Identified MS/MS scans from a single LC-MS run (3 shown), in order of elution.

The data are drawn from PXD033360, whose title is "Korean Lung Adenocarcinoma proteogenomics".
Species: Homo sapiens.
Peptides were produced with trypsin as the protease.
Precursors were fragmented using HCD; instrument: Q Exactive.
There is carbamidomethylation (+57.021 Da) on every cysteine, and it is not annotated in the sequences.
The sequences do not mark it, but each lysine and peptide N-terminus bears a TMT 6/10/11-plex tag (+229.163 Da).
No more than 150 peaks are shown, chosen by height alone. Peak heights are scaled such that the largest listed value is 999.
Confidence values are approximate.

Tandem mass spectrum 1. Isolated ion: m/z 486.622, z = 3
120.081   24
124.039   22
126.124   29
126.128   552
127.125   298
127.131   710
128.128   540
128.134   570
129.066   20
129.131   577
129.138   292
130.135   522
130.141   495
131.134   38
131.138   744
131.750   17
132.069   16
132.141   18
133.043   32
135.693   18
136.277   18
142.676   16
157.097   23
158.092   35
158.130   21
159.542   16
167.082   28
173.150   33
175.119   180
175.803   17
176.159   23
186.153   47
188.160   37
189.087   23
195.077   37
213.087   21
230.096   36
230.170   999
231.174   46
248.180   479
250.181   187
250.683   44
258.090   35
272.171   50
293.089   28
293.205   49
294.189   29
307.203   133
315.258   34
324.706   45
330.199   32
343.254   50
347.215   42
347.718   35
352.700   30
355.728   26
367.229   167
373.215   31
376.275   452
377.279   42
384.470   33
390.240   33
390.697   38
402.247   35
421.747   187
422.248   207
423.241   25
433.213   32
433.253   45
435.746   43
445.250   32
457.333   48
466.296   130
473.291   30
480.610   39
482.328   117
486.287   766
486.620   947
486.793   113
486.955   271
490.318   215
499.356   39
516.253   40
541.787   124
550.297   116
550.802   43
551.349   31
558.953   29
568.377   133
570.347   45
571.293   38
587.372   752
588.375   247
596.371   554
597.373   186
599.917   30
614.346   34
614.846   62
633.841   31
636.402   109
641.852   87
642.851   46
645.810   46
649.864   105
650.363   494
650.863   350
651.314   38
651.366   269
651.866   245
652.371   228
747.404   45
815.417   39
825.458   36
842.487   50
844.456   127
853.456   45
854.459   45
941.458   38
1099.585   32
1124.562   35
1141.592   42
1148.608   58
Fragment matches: 376.275 -> y1 | 490.318 -> y2 | 587.372 -> y3 | 294.189 -> y3++ | 747.404 -> y4 | 844.456 -> y5 | 343.254 -> b1 | 499.356 -> b2 | 250.181 -> b2++ | 307.203 -> b3++ | 355.728 -> b4++ | 435.746 -> b5++ | 473.291 -> y2-NH3 | 570.347 -> y3-NH3 | 482.328 -> b2-NH3 | 596.371 -> b3-NH3 | 347.215 -> b4-NH3++ | 853.456 -> b5-NH3 | 315.258 -> a1 | 480.610 -> precursor-NH3+++ | 486.287 -> precursor+++ | 133.043 -> imm C(cam) | 230.170 -> tag ion | 126.124 -> reporter ion | 126.128 -> reporter ion | 127.125 -> reporter ion | 127.131 -> reporter ion | 128.128 -> reporter ion | 128.134 -> reporter ion | 129.131 -> reporter ion | 129.138 -> reporter ion | 130.135 -> reporter ion | 130.141 -> reporter ion | 131.134 -> reporter ion | 131.138 -> reporter ion | 132.141 -> reporter ion 13C | 231.174 -> tag ion 13C | 250.683 -> b2++ 13C | 347.718 -> b4-NH3++ 13C | 377.279 -> y1 13C | 486.620 -> precursor+++ 13C | 486.955 -> precursor+++ 13C2 | 588.375 -> y3 13C | 597.373 -> b3-NH3 13C | 854.459 -> b5-NH3 13C
What it could be:
- LRNPCPNK selected as M+1 [0.99]
PTMs: only the fixed ones; Precursor neutral mass: 1456.844 Da (M+1 peak)

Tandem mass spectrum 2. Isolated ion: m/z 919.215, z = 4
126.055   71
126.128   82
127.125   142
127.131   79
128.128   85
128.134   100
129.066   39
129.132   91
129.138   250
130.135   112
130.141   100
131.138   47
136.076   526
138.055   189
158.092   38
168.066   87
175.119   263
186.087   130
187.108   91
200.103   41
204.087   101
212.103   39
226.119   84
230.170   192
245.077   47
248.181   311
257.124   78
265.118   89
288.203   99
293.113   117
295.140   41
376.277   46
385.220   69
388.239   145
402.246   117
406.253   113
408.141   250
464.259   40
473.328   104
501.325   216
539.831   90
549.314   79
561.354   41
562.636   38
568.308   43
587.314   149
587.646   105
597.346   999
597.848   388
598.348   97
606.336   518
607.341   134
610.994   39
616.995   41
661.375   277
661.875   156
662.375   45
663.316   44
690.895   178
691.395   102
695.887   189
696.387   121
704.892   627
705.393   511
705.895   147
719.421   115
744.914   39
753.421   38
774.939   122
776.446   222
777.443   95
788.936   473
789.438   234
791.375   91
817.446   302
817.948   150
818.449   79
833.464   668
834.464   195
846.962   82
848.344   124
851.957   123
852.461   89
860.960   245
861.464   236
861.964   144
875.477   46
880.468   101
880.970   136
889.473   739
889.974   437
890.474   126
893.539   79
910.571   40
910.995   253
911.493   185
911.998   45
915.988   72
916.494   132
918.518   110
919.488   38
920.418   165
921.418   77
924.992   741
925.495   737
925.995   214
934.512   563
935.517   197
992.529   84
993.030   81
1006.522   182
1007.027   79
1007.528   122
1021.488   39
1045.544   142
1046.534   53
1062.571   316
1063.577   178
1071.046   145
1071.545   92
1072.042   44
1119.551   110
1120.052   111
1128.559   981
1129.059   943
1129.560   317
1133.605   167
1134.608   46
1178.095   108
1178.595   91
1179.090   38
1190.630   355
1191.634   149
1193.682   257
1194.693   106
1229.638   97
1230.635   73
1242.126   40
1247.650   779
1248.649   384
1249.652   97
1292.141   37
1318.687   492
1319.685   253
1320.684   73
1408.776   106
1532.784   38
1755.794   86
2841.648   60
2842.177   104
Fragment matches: 175.119 -> y1 | 288.203 -> y2 | 402.246 -> y3 | 549.314 -> y4 | 606.336 -> y5 | 719.421 -> y6 | 776.446 -> y7 | 833.464 -> y8 | 934.512 -> y9 | 1062.571 -> y10 | 1133.605 -> y11 | 1190.630 -> y12 | 1247.650 -> y13 | 1318.687 -> y14 | 1532.784 -> y16 | 388.239 -> b2 | 501.325 -> b3 | 406.253 -> b6++ | 910.571 -> b7 | 539.831 -> b9++ | 1193.682 -> b10 | 597.346 -> b10++ | 661.375 -> b11++ | 1408.776 -> b12 | 704.892 -> b12++ | 753.421 -> b13++ | 788.936 -> b14++ | 817.446 -> b15++ | 860.960 -> b16++ | 889.473 -> b17++ | 924.992 -> b18++ | 1006.522 -> b19++ | 1071.046 -> b20++ | 1128.559 -> b21++ | 1178.095 -> b22++ | 1242.126 -> b24++ | 158.092 -> y1-NH3 | 385.220 -> y3-NH3 | 916.494 -> y9-H2O | 1045.544 -> y10-NH3 | 1229.638 -> y13-H2O | 893.539 -> b7-NH3 | 695.887 -> b12-H2O++ | 851.957 -> b16-H2O++ | 880.468 -> b17-H2O++ | 915.988 -> b18-H2O++ | 1119.551 -> b21-H2O++ | 473.328 -> a3 | 129.066 -> internal-AG | 186.087 -> internal-AGG | 200.103 -> internal-AQ | 226.119 -> internal-PAG | 245.077 -> internal-ED | 257.124 -> internal-GAQ | 265.118 -> internal-YE-CO | 293.113 -> internal-YE | 408.141 -> internal-YED | 136.076 -> imm Y | 230.170 -> tag ion | 126.128 -> reporter ion | 127.125 -> reporter ion | 127.131 -> reporter ion | 128.128 -> reporter ion | 128.134 -> reporter ion | 129.132 -> reporter ion | 129.138 -> reporter ion | 130.135 -> reporter ion | 130.141 -> reporter ion | 131.138 -> reporter ion | 597.848 -> b10++ 13C | 598.348 -> b10++ 13C2 | 607.341 -> y5 13C | 661.875 -> b11++ 13C | 662.375 -> b11++ 13C2 | 696.387 -> b12-H2O++ 13C | 705.393 -> b12++ 13C | 705.895 -> b12++ 13C2 | 777.443 -> y7 13C | 789.438 -> b14++ 13C | 817.948 -> b15++ 13C | 818.449 -> b15++ 13C2 | 834.464 -> y8 13C | 852.461 -> b16-H2O++ 13C | 861.464 -> b16++ 13C | 861.964 -> b16++ 13C2 | 880.970 -> b17-H2O++ 13C | 889.974 -> b17++ 13C | 890.474 -> b17++ 13C2 | 925.495 -> b18++ 13C | 925.995 -> b18++ 13C2 | 935.517 -> y9 13C | 1007.027 -> b19++ 13C | 1007.528 -> b19++ 13C2 | 1063.577 -> y10 13C | 1071.545 -> b20++ 13C | 1072.042 -> b20++ 13C2 | 1120.052 -> b21-H2O++ 13C | 1129.059 -> b21++ 13C | 1129.560 -> b21++ 13C2 | 1134.608 -> y11 13C | 1178.595 -> b22++ 13C | 1179.090 -> b22++ 13C2 | 1191.634 -> y12 13C | 1194.693 -> b10 13C | 1230.635 -> y13-H2O 13C | 1248.649 -> y13 13C | 1249.652 -> y13 13C2 | 1319.685 -> y14 13C | 1320.684 -> y14 13C2
What it could be:
- GTLPGRVPADQSPAGSGAYEDVAGGAQTGGLGFNLR selected as M+1 [0.90]
PTMs: only the fixed ones; Precursor neutral mass: 3672.831 Da (M+1 peak)

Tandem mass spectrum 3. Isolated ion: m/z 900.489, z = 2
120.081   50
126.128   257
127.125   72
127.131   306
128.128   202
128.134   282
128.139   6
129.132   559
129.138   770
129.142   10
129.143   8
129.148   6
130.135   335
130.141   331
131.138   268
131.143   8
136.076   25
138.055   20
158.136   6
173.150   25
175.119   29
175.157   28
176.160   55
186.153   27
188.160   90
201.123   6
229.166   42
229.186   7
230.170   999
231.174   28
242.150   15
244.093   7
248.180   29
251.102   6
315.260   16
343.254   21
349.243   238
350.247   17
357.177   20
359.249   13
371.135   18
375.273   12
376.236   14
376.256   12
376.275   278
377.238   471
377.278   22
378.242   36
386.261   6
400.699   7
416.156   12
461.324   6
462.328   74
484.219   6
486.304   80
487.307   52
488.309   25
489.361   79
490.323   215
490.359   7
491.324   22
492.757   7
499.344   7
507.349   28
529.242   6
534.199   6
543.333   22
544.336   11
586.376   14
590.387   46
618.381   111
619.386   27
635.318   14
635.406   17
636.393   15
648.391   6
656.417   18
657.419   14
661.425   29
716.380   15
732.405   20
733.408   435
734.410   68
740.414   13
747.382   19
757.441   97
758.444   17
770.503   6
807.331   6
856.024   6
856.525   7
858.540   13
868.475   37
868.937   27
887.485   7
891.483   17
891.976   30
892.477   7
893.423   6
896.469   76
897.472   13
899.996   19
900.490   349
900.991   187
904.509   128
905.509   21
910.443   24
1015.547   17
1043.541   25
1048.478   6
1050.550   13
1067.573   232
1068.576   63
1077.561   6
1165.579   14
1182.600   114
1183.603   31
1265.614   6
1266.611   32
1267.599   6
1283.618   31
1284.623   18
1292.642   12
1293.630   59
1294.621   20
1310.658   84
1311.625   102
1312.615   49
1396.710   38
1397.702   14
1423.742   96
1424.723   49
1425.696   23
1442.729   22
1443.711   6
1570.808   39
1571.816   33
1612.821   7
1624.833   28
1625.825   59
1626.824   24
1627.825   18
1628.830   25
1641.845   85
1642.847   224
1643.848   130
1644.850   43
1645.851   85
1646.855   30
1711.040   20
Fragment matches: 376.275 -> y1 | 489.361 -> y2 | 757.441 -> y5 | 904.509 -> y6 | 1067.573 -> y7 | 1182.600 -> y8 | 1310.658 -> y9 | 1423.742 -> y10 | 377.238 -> b1 | 490.323 -> b2 | 618.381 -> b3 | 733.408 -> b4 | 896.469 -> b5 | 1043.541 -> b6 | 1311.625 -> b9 | 359.249 -> y1-NH3 | 586.376 -> y3-NH3 | 740.414 -> y5-NH3 | 887.485 -> y6-NH3 | 1050.550 -> y7-NH3 | 1165.579 -> y8-NH3 | 1292.642 -> y9-H2O | 716.380 -> b4-NH3 | 349.243 -> a1 | 462.328 -> a2 | 590.387 -> a3 | 868.475 -> a5 | 1015.547 -> a6 | 1283.618 -> a9 | 891.483 -> precursor-H2O++ | 891.976 -> precursor-NH3++ | 900.490 -> precursor++ | 242.150 -> internal-LQ | 244.093 -> internal-QD | 357.177 -> internal-LQD | 416.156 -> internal-FD[Dehydrated]GN | 120.081 -> imm F | 136.076 -> imm Y | 230.170 -> tag ion | 126.128 -> reporter ion | 127.125 -> reporter ion | 127.131 -> reporter ion | 128.128 -> reporter ion | 128.134 -> reporter ion | 128.139 -> reporter ion | 129.132 -> reporter ion | 129.138 -> reporter ion | 129.142 -> reporter ion | 129.143 -> reporter ion | 130.135 -> reporter ion | 130.141 -> reporter ion | 131.138 -> reporter ion | 131.143 -> reporter ion | 231.174 -> tag ion 13C | 350.247 -> a1 13C | 377.278 -> y1 13C | 378.242 -> b1 13C | 491.324 -> b2 13C | 619.386 -> b3 13C | 734.410 -> b4 13C | 758.444 -> y5 13C | 892.477 -> precursor-NH3++ 13C | 897.472 -> b5 13C | 900.991 -> precursor++ 13C | 905.509 -> y6 13C | 1068.576 -> y7 13C | 1183.603 -> y8 13C | 1284.623 -> a9 13C
What it could be:
- FLQDYFD[Dehydrated]GNLK [0.85]
- other [0.15]
PTMs: dehydration on D7; Precursor neutral mass: 1798.963 Da